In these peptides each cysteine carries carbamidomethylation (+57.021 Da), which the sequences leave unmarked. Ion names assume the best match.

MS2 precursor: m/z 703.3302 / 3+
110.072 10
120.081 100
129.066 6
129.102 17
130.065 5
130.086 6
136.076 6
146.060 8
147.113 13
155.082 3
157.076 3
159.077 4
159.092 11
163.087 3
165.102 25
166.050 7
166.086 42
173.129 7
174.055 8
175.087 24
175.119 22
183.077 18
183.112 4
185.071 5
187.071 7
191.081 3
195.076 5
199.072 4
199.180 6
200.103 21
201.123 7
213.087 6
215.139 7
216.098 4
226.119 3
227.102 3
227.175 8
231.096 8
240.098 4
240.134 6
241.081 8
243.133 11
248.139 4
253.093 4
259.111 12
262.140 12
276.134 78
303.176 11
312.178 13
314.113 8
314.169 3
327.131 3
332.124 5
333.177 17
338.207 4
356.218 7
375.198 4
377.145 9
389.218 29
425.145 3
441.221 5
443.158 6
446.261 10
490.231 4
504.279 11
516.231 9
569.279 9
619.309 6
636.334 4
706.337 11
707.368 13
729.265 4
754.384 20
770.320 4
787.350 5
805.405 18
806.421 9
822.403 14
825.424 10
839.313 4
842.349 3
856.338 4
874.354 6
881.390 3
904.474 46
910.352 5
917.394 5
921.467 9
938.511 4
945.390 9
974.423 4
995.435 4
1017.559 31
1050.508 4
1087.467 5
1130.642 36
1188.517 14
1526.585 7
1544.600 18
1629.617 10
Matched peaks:
y(1) +K 147.11
y(2) +D 262.14
y(3) +A 333.18
y(4) +L 446.26
y(5) +W[Trp->Kynurenin] 636.33
y(6) +A 707.37
y(7) +D 822.40
y(8) +V 921.47
y(9) +E 1050.51
b(2) +AQ 200.10
b(7) 874.35
b(8) +A 945.39
y(1)-18 129.10
y(1)-17 130.09
y(5)-17 619.31
b(2)-17 183.08
b(7)-18 856.34
b(8)-64 881.39
a(8) 917.39
int. ALE 314.17
int. AW[Trp->Kynurenin]L 375.20
int. DAW[Trp->Kynurenin] 377.15
int. DAW[Trp->Kynurenin]L 490.23
H immonium 110.07
F immonium 120.08
W immonium 159.09
Best hit: AQQFM[Oxidation]HDALEVDAW[Trp->Kynurenin]LADK
Confidence: 90%
Modified residues: oxidation on M5 and oxidation to kynurenine on W14 | Chemical formula: C92H138N24O31S | Calculated monoisotopic mass: 2106.9681 Da | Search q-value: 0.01 | Protein match: Spectrin beta chain, non-erythrocytic 1 (LOC118278469, A0A9R0E5Y1) | Location: 1751-1768 | Neutral mass: 2106.969 Da

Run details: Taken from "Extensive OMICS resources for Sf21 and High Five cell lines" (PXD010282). The study covers Spodoptera frugiperda and Trichoplusia ni. Conditions of this sample: strain: Sf21; material: cells; extract: tryptic peptides, high pH reversed-phase prefractionated; method: MaxQuant Andromeda peak list, HCD FTMS. Proteins were digested with trypsin. Note that fragments of known charge are reported as if singly charged.